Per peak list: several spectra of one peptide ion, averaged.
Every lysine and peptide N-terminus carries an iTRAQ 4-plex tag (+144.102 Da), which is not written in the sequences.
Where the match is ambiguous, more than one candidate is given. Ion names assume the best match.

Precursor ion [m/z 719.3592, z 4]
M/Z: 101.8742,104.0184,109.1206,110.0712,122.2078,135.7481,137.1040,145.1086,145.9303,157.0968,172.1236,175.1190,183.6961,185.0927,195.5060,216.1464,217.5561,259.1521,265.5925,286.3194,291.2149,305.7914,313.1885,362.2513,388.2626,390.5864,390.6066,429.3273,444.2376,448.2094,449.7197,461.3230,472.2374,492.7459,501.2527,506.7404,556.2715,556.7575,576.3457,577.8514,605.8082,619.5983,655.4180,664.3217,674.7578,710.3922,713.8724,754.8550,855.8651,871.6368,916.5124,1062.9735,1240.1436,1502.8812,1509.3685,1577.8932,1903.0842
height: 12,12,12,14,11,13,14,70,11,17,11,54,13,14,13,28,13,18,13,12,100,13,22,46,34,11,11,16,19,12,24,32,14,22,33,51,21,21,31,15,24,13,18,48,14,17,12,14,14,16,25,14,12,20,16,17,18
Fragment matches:
291.21: y1
145.11: intact tag
506.74: b8++
664.32: b5
362.25: y2
501.25: b4
461.32: y3
576.35: y4
916.51: y8
449.72: b7++
605.81: b10++
313.19: internal NVV
556.27: b9++
444.24: b3
259.15: b1
157.10: internal GV
110.07: Imm-H
185.09: internal PS
1062.97: b18-H2O++
Peptide call: NNAGYPHNVVFDEDEIPSGVDVAK, probability 99%
Formula: C121[13C]6H192N32[15N]2O42
Monoisotopic mass: 2873.4075 Da
Protein's organism: Arabidopsis thaliana
Order taken from the database: N2-A3, P6-H7, F11-I16, P17-V20

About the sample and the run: Species sampled: Arabidopsis thaliana. The fragments were produced by HCD.